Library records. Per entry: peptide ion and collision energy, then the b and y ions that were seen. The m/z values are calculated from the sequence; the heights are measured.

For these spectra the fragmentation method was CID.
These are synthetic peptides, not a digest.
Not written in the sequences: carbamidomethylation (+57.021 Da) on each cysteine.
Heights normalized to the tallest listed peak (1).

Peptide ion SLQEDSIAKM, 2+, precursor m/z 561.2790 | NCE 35
201.12 -- 0.21 b(2)
275.16 -- 0.01 y(5)++
278.15 -- 0.48 y(2)
329.18 -- 0.12 b(3)
332.67 -- 0.01 y(6)++
349.19 -- 0.36 y(3)
397.19 -- 0.01 y(7)++
458.22 -- 0.12 b(4)
461.22 -- 1.00 y(8)++
462.27 -- 0.36 y(4)
486.75 -- 0.39 b(9)++
517.76 -- 0.04 y(9)++
549.31 -- 0.16 y(5)
573.25 -- 0.11 b(5)
660.28 -- 0.10 b(6)
664.33 -- 0.26 y(6)
773.37 -- 0.29 b(7)
793.38 -- 0.68 y(7)
844.40 -- 0.87 b(8)
921.43 -- 0.80 y(8)
972.50 -- 0.59 b(9)
1034.52 -- 0.01 y(9)

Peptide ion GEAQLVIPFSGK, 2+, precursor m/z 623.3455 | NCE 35
187.07 -- 0.02 b(2)
204.13 -- 0.01 y(2)
258.11 -- 0.08 b(3)
291.17 -- 0.03 y(3)
374.22 -- 0.01 y(7)++
386.17 -- 0.06 b(4)
438.23 -- 0.02 y(4)
494.79 -- 0.05 y(9)++
499.25 -- 0.27 b(5)
530.31 -- 0.16 y(10)++
535.29 -- 1.00 y(5)
598.32 -- 0.45 b(6)
648.37 -- 0.78 y(6)
711.40 -- 0.67 b(7)
747.44 -- 0.73 y(7)
808.46 -- 0.01 b(8)
860.52 -- 0.31 y(8)
955.52 -- 0.04 b(9)
988.58 -- 0.04 y(9)
1042.56 -- 0.04 b(10)
1059.62 -- 0.03 y(10)
1099.58 -- 0.01 b(11)

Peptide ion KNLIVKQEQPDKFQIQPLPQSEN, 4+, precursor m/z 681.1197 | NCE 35
243.15 -- 0.01 b(2)
262.10 -- 0.01 y(2)
349.14 -- 0.02 y(3)
356.23 -- 0.01 b(3)
361.22 -- 0.01 b(9)+++
412.77 -- 0.01 b(7)++
469.31 -- 0.01 b(4)
477.19 -- 0.01 y(4)
477.29 -- 0.01 b(8)++
523.63 -- 0.01 b(13)+++
541.32 -- 0.02 b(9)++
568.38 -- 0.01 b(5)
574.25 -- 0.12 y(5)
589.85 -- 0.01 b(10)++
604.01 -- 0.03 b(15)+++
646.70 -- 0.07 b(16)+++
647.36 -- 0.07 b(11)++
687.33 -- 0.01 y(6)
711.41 -- 0.05 b(12)++
716.74 -- 0.53 b(18)+++
718.70 -- 0.01 y(18)+++
749.09 -- 0.02 b(19)+++
751.72 -- 0.01 y(19)+++
772.39 -- 0.01 y(13)++
784.38 -- 0.04 y(7)
789.42 -- 0.01 y(20)+++
791.78 -- 0.42 b(20)+++
820.92 -- 0.32 y(14)++
824.54 -- 0.01 b(7)
848.97 -- 0.01 b(14)++
863.81 -- 1.00 b(22)+++
884.95 -- 0.01 y(15)++
905.51 -- 0.01 b(15)++
912.44 -- 0.01 y(8)
949.47 -- 0.01 y(16)++
953.58 -- 0.01 b(8)
969.54 -- 0.02 b(16)++
1018.07 -- 0.01 b(17)++
1025.53 -- 0.01 y(9)
1074.61 -- 0.03 b(18)++
1081.64 -- 0.01 b(9)
1123.14 -- 0.01 b(19)++
1127.08 -- 0.01 y(19)++
1178.69 -- 0.01 b(10)
1183.62 -- 0.01 y(20)++
1187.17 -- 0.01 b(20)++
1293.72 -- 0.01 b(11)
1295.21 -- 0.01 b(22)++
1300.65 -- 0.01 y(11)
1568.88 -- 0.01 b(13)

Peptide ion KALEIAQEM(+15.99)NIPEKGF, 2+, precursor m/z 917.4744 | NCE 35
313.22 -- 0.01 b(3)
351.20 -- 0.10 y(3)
442.25 -- 0.02 b(8)++
442.27 -- 0.02 b(4)
476.23 -- 0.01 y(8)++
480.25 -- 0.01 y(4)
515.77 -- 0.01 b(9)++
555.35 -- 0.06 b(5)
572.79 -- 0.01 b(10)++
577.30 -- 0.72 y(5)
626.39 -- 0.04 b(6)
629.33 -- 0.01 b(11)++
640.30 -- 0.01 y(11)++
677.86 -- 0.01 b(12)++
690.38 -- 0.04 y(6)
696.85 -- 0.01 y(12)++
742.38 -- 0.01 b(13)++
754.45 -- 0.05 b(7)
804.43 -- 0.03 y(7)
806.42 -- 0.02 b(14)++
817.91 -- 0.01 y(14)++
834.93 -- 0.12 b(15)++
853.43 -- 0.01 y(15)++
883.49 -- 0.06 b(8)
951.46 -- 0.05 y(8)
1030.52 -- 0.03 b(9)
1080.50 -- 0.06 y(9)
1144.57 -- 0.06 b(10)
1208.56 -- 0.05 y(10)
1257.65 -- 1.00 b(11)
1279.60 -- 0.12 y(11)
1354.70 -- 0.01 b(12)
1392.68 -- 0.05 y(12)
1483.75 -- 0.07 b(13)
1521.73 -- 0.02 y(13)
1611.84 -- 0.01 b(14)
1634.81 -- 0.01 y(14)
1705.85 -- 0.02 y(15)

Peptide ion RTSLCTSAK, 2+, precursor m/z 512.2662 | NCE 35
147.11 -- 0.07 y(1)
218.15 -- 0.15 y(2)
258.16 -- 0.06 b(2)
283.63 -- 0.04 y(5)++
305.18 -- 0.14 y(3)
309.66 -- 0.11 b(5)++
340.18 -- 0.20 y(6)++
345.19 -- 0.04 b(3)
360.18 -- 0.03 b(6)++
403.69 -- 0.10 b(7)++
406.23 -- 0.12 y(4)
434.22 -- 0.19 y(8)++
439.21 -- 0.17 b(8)++
458.27 -- 0.26 b(4)
566.26 -- 0.15 y(5)
618.30 -- 0.26 b(5)
679.34 -- 0.10 y(6)
719.35 -- 0.22 b(6)
766.38 -- 0.08 y(7)
806.38 -- 0.36 b(7)
867.42 -- 0.14 y(8)
877.42 -- 1.00 b(8)

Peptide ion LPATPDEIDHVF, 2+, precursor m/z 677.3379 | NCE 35
211.14 -- 0.04 b(2)
265.15 -- 0.04 y(2)
282.18 -- 0.05 b(3)
380.19 -- 0.02 y(6)++
383.23 -- 0.32 b(4)
402.21 -- 0.03 y(3)
480.28 -- 0.03 b(5)
486.23 -- 0.10 y(8)++
517.24 -- 0.04 y(4)
545.26 -- 1.00 b(10)++
572.27 -- 0.06 y(10)++
594.80 -- 0.88 b(11)++
595.31 -- 0.27 b(6)
620.80 -- 0.53 y(11)++
630.32 -- 0.02 y(5)
724.35 -- 0.03 b(7)
759.37 -- 0.04 y(6)
837.44 -- 0.03 b(8)
874.39 -- 0.02 y(7)
952.46 -- 0.12 b(9)
971.45 -- 0.50 y(8)
1072.49 -- 0.11 y(9)
1089.52 -- 0.13 b(10)
1143.53 -- 0.10 y(10)
1188.59 -- 0.02 b(11)
1240.58 -- 0.01 y(11)

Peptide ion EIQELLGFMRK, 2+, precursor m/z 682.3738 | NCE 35
243.13 -- 0.03 b(2)
303.21 -- 0.04 y(2)
371.19 -- 0.11 b(3)
376.22 -- 0.01 y(6)++
434.25 -- 0.11 y(3)
497.28 -- 0.02 y(8)++
500.24 -- 0.12 b(4)
561.31 -- 0.30 y(9)++
581.32 -- 0.17 y(4)
609.32 -- 0.03 b(10)++
613.32 -- 0.20 b(5)
617.85 -- 0.13 y(10)++
638.34 -- 1.00 y(5)
726.40 -- 0.12 b(6)
751.43 -- 0.61 y(6)
783.42 -- 0.05 b(7)
864.51 -- 0.29 y(7)
930.49 -- 0.04 b(8)
993.55 -- 0.27 y(8)
1061.53 -- 0.01 b(9)
1121.61 -- 0.11 y(9)
1217.63 -- 0.07 b(10)
1234.70 -- 0.03 y(10)

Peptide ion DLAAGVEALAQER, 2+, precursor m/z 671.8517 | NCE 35
229.12 -- 0.09 b(2)
300.16 -- 0.17 b(3)
304.16 -- 0.20 y(2)
344.19 -- 0.01 y(6)++
371.19 -- 0.12 b(4)
428.21 -- 0.11 b(5)
432.22 -- 0.62 y(3)
458.25 -- 0.01 y(8)++
503.26 -- 1.00 y(4)
522.28 -- 0.08 y(10)++
527.28 -- 0.42 b(6)
557.80 -- 0.28 y(11)++
614.34 -- 0.01 y(12)++
616.34 -- 0.37 y(5)
656.33 -- 0.22 b(7)
687.38 -- 0.39 y(6)
727.36 -- 0.29 b(8)
816.42 -- 0.89 y(7)
840.45 -- 0.76 b(9)
911.48 -- 0.52 b(10)
915.49 -- 0.16 y(8)
972.51 -- 0.48 y(9)
1039.54 -- 0.18 b(11)
1043.55 -- 0.22 y(10)
1114.59 -- 0.06 y(11)
1168.58 -- 0.10 b(12)

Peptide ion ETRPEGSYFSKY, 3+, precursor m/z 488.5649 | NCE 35
182.08 -- 0.27 y(1)
194.10 -- 0.01 b(3)++
199.11 -- 0.02 y(3)++
231.10 -- 0.01 b(2)
272.64 -- 0.35 y(4)++
307.15 -- 0.01 b(5)++
310.18 -- 0.05 y(2)
335.66 -- 0.01 b(6)++
354.17 -- 0.34 y(5)++
379.18 -- 0.04 b(7)++
387.20 -- 0.01 b(3)
397.21 -- 0.51 y(3)
397.69 -- 0.51 y(6)++
426.20 -- 0.07 y(7)++
460.71 -- 0.10 b(8)++
534.24 -- 0.05 b(9)++
539.25 -- 0.03 y(9)++
544.28 -- 1.00 y(4)
613.29 -- 0.01 b(5)
617.30 -- 0.01 y(10)++
641.81 -- 0.06 b(11)++
667.82 -- 0.03 y(11)++
670.32 -- 0.01 b(6)
707.34 -- 0.17 y(5)
757.35 -- 0.02 b(7)
794.37 -- 0.14 y(6)
851.39 -- 0.01 y(7)
920.41 -- 0.01 b(8)
1067.48 -- 0.01 b(9)
1154.51 -- 0.01 b(10)

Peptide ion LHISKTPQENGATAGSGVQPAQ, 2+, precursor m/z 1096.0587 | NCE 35
315.17 -- 0.10 y(3)
364.23 -- 0.11 b(3)
443.22 -- 0.09 y(4)
451.27 -- 0.04 b(4)
542.29 -- 0.01 y(5)
579.36 -- 0.10 b(5)
599.31 -- 0.03 y(6)
680.41 -- 0.24 b(6)
686.35 -- 0.03 y(7)
689.36 -- 0.01 b(13)++
724.88 -- 0.01 b(14)++
743.37 -- 0.20 y(8)
753.39 -- 0.01 b(15)++
777.46 -- 0.01 b(7)
796.90 -- 0.03 b(16)++
814.41 -- 0.12 y(9)
825.42 -- 0.03 b(17)++
874.95 -- 0.08 b(18)++
905.52 -- 0.09 b(8)
914.45 -- 0.01 y(19)++
915.45 -- 0.13 y(10)
938.98 -- 1.00 b(19)++
970.99 -- 0.14 y(20)++
986.49 -- 0.03 y(11)
987.51 -- 0.08 b(20)++
1023.02 -- 0.83 b(21)++
1034.56 -- 0.21 b(9)
1039.52 -- 0.06 y(21)++
1043.51 -- 0.10 y(12)
1148.61 -- 0.17 b(10)
1157.55 -- 0.09 y(13)
1205.63 -- 0.06 b(11)
1276.66 -- 0.27 b(12)
1286.60 -- 0.05 y(14)
1377.71 -- 0.19 b(13)
1414.66 -- 0.02 y(15)
1448.75 -- 0.41 b(14)
1505.77 -- 0.10 b(15)
1511.71 -- 0.43 y(16)
1592.80 -- 0.12 b(16)
1612.76 -- 0.14 y(17)
1649.82 -- 0.03 b(17)
1740.85 -- 0.05 y(18)
1748.89 -- 0.33 b(18)
1827.88 -- 0.12 y(19)
1876.95 -- 0.58 b(19)
1940.97 -- 0.05 y(20)

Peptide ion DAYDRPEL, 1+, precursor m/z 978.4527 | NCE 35
350.13 -- 0.01 b(3)
358.20 -- 0.04 y(3)
465.16 -- 0.01 b(4)
514.30 -- 0.31 y(4)
621.26 -- 0.21 b(5)
629.33 -- 0.01 y(5)
718.32 -- 0.01 b(6)
792.39 -- 0.02 y(6)
847.36 -- 0.17 b(7)
863.43 -- 1.00 y(7)

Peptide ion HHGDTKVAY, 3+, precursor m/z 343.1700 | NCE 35
138.07 -- 0.05 b(2)++
182.08 -- 0.75 y(1)
224.09 -- 0.43 b(4)++
253.12 -- 0.12 y(2)
275.13 -- 0.33 b(2)
291.17 -- 0.07 y(5)++
332.15 -- 0.52 b(3)
338.66 -- 0.08 b(6)++
348.68 -- 0.01 y(6)++
352.19 -- 0.03 y(3)
377.19 -- 0.01 y(7)++
388.20 -- 0.08 b(7)++
423.71 -- 1.00 b(8)++
447.17 -- 0.11 b(4)
480.28 -- 0.11 y(4)
548.22 -- 0.02 b(5)
581.33 -- 0.18 y(5)
676.32 -- 0.02 b(6)
696.36 -- 0.01 y(6)
753.38 -- 0.01 y(7)

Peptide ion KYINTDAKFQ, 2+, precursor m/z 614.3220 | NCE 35
292.17 -- 0.17 b(2)
294.14 -- 0.73 y(2)
355.18 -- 0.01 y(6)++
368.19 -- 0.01 b(6)++
405.25 -- 0.23 b(3)
412.20 -- 0.01 y(7)++
422.24 -- 0.22 y(3)
467.75 -- 0.05 b(8)++
493.28 -- 0.83 y(4)
519.29 -- 0.07 b(4)
541.29 -- 0.70 b(9)++
550.27 -- 0.10 y(9)++
608.30 -- 0.10 y(5)
620.34 -- 0.02 b(5)
709.35 -- 0.30 y(6)
735.37 -- 0.82 b(6)
806.40 -- 0.40 b(7)
823.39 -- 0.75 y(7)
934.50 -- 1.00 b(8)
936.48 -- 0.75 y(8)
1081.57 -- 0.41 b(9)
1099.54 -- 0.65 y(9)